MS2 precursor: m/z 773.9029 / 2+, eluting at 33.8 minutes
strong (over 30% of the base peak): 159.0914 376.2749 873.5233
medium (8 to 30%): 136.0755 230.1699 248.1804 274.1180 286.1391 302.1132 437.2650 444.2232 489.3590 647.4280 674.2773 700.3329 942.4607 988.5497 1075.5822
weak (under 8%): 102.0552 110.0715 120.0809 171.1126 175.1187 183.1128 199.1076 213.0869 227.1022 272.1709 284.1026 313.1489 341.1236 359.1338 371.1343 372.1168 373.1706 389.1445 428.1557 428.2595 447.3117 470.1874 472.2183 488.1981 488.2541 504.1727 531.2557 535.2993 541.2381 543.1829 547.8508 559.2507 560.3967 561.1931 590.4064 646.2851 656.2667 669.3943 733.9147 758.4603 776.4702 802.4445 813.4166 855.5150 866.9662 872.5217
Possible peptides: {"LGDWSDPEGTLK[TMT6plex]": "high"}
Modifications: a TMT 6/10/11-plex tag on K12 | Formula: C66[13C]4H108N15[15N]O23 | Theoretical neutral mass: 1545.7878 Da | Precursor error: +2.2 ppm | Share of listed intensity explained: 77% | Bond coverage: 10 of 11 | From protein: Ribosomal RNA small subunit methyltransferase I (rsmI, A0ABX6NFY6) | Taxon: Oceanidesulfovibrio marinus
Identified fragments: 102.0552 E immonium, 159.0914 W immonium, 171.1126 b2, 199.1076 internal PE-CO, 213.0869 internal DP, 227.1022 internal PE, 230.1699 whole tag, 274.1180 internal WS, 286.1391 b3, 302.1132 internal DW, 359.1338 internal GDW, 371.1343 internal DWS-H2O, 376.2749 y1, 389.1445 internal DWS, 428.2595 y6-H2O 2+, 437.2650 y6 2+, 444.2232 a4, 472.2183 b4, 489.3590 y2, 504.1727 internal DWSD, 531.2557 a5, 541.2381 b5-H2O, 559.2507 b5, 590.4064 y3, 646.2851 a6, 647.4280 y4, 656.2667 b6-H2O, 674.2773 b6, 758.4603 y5-H2O, 776.4702 y5, 855.5150 y6-H2O, 873.5233 y6, 988.5497 y7, 1075.5822 y8

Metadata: This sample is of Oceanidesulfovibrio marinus origin. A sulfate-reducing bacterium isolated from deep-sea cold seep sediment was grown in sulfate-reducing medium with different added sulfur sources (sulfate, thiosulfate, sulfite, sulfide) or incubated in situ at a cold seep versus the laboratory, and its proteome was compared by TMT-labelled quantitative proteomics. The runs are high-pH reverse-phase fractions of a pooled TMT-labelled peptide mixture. Recorded for this sample: run type: fraction series; strain: CS1; material: cells. The protease here was trypsin. Instrument: Q Exactive Plus, HCD.